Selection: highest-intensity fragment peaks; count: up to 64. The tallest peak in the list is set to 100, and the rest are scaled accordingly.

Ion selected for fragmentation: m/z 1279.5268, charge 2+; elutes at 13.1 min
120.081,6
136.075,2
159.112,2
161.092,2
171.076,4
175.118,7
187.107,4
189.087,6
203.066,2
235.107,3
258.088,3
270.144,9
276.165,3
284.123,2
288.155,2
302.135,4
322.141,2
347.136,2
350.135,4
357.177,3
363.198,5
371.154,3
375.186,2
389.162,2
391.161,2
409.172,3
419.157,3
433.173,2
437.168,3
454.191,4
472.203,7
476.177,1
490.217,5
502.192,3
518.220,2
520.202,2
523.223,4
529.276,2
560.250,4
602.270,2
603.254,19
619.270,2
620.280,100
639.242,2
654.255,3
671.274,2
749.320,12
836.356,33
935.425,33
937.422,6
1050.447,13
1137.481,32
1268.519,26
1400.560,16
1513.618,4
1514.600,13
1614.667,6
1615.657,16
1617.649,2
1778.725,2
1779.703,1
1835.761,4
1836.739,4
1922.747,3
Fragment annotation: immonium F (120.081), immonium Y (136.075), SV-CO internal (159.112), a2 (161.092), b2-H2O (171.076), y1 (175.118), SV internal (187.107), b2 (189.087), SD internal (203.066), FS internal (235.107), PC(cam) internal (258.088), b3-H2O (270.144), y2 (276.165), VSD-H2O internal (284.123), b3 (288.155), VSD internal (302.135), GYT internal (322.141), TNM internal (347.136), SDF internal (350.135), b4-H2O (357.177), y3 (363.198), b4 (375.186), SVSD internal (389.162), SGYT internal (409.172), MSDV internal (433.173), SDFS internal (437.168), b5-H2O (472.203), b5 (490.217), y4 (523.223), y5-H2O (602.270), y5-NH3 (603.254), b6-H2O (619.270), y5 (620.280), y6 (749.320), y7 (836.356), y8 (935.425), y9 (1050.447), y10 (1137.481), y11 (1268.519), y13 (1513.618), y14 (1614.667)
Match: TSVSDFSGYTNMMSDVSEPC(cam)STR
Conf.: 99%
Also possible: nothing close
PTMs: carbamidomethylation on C20
Matched intensity: 79%
Neutral mass: 2557.039 Da

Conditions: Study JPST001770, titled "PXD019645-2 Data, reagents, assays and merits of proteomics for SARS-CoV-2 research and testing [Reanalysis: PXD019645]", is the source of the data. Peptides were generated by digestion with trypsin. Acquisition was done on Orbitrap Fusion Lumos.